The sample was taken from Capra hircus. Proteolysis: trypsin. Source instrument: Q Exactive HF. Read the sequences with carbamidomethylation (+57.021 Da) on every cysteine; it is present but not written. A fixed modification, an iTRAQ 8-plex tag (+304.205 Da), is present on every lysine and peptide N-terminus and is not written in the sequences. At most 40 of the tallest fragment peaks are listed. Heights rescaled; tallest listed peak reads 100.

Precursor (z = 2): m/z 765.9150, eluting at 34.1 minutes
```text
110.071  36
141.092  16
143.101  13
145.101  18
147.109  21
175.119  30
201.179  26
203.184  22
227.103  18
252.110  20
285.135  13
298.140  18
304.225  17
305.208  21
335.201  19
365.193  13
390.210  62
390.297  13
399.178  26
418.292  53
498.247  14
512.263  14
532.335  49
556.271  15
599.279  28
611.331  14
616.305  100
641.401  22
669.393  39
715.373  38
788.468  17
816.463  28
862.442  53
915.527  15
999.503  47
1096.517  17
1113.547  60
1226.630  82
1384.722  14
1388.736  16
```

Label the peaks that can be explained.
y1	175.119
y4	390.210
y6	616.305
y7	715.373
y8	862.442
y9	999.503
y10	1113.547
b1	418.292
b2	532.335
b3	669.393
b4	816.463
b5	915.527
y6-NH3	599.279
y10-NH3	1096.517
a1	390.297
a3	641.401
a4	788.468
internal PE	227.103
internal NH	252.110
internal HF	285.135
internal PEA	298.140
internal NHF	399.178
internal NHFV	498.247
imm H	110.071

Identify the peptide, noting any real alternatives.
* LNHFVPEAGSR: firm

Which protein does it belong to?
Collagen alpha-3(VI) chain (A0A8C2RV80), residues 1722 to 1732; number of other genes with the same peptide: 9.

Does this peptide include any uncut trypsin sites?
None present.